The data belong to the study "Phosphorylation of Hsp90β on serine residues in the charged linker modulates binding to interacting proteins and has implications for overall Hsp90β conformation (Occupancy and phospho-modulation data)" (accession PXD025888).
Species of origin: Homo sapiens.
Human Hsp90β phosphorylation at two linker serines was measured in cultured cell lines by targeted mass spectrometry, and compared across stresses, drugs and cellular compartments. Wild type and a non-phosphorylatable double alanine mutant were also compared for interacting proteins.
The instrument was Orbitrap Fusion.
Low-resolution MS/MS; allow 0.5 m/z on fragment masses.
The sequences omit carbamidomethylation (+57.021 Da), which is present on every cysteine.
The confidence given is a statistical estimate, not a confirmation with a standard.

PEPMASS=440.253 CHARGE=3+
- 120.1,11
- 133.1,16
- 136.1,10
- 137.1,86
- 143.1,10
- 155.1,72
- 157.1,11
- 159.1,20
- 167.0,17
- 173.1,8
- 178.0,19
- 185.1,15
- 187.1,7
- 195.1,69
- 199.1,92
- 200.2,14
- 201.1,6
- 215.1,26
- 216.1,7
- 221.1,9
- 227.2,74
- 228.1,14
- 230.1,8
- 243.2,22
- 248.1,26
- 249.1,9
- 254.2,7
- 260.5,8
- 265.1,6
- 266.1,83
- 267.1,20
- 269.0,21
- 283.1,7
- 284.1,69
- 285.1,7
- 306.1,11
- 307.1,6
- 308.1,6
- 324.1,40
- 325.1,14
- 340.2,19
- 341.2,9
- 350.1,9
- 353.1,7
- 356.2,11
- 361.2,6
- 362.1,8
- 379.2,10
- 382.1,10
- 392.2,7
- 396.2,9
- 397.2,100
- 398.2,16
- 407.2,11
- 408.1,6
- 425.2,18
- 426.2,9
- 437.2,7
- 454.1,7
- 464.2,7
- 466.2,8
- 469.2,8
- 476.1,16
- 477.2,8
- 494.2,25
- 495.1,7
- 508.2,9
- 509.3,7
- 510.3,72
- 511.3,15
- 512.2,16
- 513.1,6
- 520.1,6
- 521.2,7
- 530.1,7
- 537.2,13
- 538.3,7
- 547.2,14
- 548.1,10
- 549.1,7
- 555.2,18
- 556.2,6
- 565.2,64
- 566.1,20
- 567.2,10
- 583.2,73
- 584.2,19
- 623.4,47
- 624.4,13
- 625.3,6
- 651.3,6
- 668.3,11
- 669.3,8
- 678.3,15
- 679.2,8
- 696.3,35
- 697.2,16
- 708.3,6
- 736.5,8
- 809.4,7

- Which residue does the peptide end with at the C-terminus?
  Residue: lysine (K).

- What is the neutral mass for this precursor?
  1317.737 Da. Working: subtract the proton mass 1.00728 from the m/z, then multiply by 3.

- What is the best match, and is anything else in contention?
  GHETSALLILEK(+8.01)
Est. probability: 99%

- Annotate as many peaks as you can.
  155.1 = y(1); 284.1 = y(2); 397.2 = y(3); 199.1 = y(3)²⁺; 510.3 = y(4); 623.4 = y(5); 736.5 = y(6); 195.1 = b(2); 324.1 = b(3); 425.2 = b(4); 512.2 = b(5); 583.2 = b(6); 696.3 = b(7); 809.4 = b(8); 137.1 = y(1)-H2O; 306.1 = b(3)-H2O; 494.2 = b(5)-H2O; 565.2 = b(6)-H2O; 678.3 = b(7)-H2O; 398.2 = y(3) isotope; 495.1 = b(5)-H2O isotope; 511.3 = y(4) isotope; 513.1 = b(5) isotope; 566.1 = b(6)-H2O isotope; 584.2 = b(6) isotope; 624.4 = y(5) isotope; 679.2 = b(7)-H2O isotope; 697.2 = b(7) isotope

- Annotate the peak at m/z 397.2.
  Ion y(3) is the peak at m/z 397.2: the last 3 residues (LEK), charge 1+.

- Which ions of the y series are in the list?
  y1, y2, y3, y4, y5 and y6.

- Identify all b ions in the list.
  b2, b3, b4, b5, b6, b7 and b8.

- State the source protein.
  Serine/threonine-protein phosphatase 6 regulatory ankyrin repeat subunit A (ANKRD28, O15084), residues 901 to 912.